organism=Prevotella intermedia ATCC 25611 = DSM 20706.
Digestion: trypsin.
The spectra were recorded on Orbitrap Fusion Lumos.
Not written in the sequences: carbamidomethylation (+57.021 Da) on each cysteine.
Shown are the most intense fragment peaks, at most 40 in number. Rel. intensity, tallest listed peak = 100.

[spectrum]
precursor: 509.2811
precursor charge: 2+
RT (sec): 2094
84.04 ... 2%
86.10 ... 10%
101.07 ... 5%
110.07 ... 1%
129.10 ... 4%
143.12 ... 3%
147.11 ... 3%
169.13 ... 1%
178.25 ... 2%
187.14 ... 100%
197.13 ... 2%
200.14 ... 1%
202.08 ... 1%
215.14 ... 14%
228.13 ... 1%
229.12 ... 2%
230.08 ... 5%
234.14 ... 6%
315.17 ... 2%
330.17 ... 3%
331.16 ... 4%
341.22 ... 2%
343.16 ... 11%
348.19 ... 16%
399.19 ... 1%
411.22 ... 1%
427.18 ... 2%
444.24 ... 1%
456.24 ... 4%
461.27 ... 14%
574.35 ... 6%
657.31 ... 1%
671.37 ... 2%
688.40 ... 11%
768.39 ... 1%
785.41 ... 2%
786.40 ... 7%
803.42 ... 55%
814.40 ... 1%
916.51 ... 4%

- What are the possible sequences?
  TLDNLLNSK (confident, 99%)

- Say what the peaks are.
  Imm-L/I = 86.10, y1-H2O = 129.10, y1 = 147.11, a2 = 187.14, b2-H2O = 197.13, int. NL-CO = 200.14, int. NS = 202.08, b2 = 215.14, int. NL = 228.13, int. LD = 229.12, int. DN = 230.08, y2 = 234.14, int. LNS = 315.17, b3 = 330.17, y3-NH3 = 331.16, int. NLL = 341.22, int. LDN = 343.16, y3 = 348.19, b4-NH3 = 427.18, y4-NH3 = 444.24, int. LDNL = 456.24, y4 = 461.27, y5 = 574.35, y6-NH3 = 671.37, y6 = 688.40, y7-H2O = 785.41, y7-NH3 = 786.40, y7 = 803.42, y8 = 916.51

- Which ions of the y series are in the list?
  y1, y2, y3, y4, y5, y6, y7 and y8.

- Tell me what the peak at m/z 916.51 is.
  Peak m/z 916.51 -> y8: the last 8 residues (LDNLLNSK), charge 1+.

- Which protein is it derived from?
  Peptidase M16 (CUC04_10990, A0A2G9IDH9), residues 780 to 788 (not unique: other genes encoding it, 13).

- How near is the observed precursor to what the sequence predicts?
  The calculated m/z is 509.2824, so the error is -2.5 ppm.